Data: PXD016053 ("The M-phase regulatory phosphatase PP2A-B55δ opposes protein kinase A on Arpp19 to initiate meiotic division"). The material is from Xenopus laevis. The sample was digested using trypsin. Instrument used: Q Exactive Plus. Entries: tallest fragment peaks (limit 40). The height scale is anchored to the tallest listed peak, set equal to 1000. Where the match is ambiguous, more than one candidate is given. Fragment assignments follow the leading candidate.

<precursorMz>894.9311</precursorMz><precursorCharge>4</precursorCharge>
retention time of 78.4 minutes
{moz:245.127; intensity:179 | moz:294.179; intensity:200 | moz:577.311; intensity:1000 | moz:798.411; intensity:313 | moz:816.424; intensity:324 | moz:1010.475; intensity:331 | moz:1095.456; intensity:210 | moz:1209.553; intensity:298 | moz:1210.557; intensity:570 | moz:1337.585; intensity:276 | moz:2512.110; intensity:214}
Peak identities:
294.179,y2 +FK
577.311,y4 +PW
1010.475,y8
1210.557,y10 +EA
1209.553,y21++
816.424,b8
798.411,b8-H2O
245.127,internal-PF
Match: IGYNPATVPFVPISGWHGDNMLEASTNMPWFK (60%)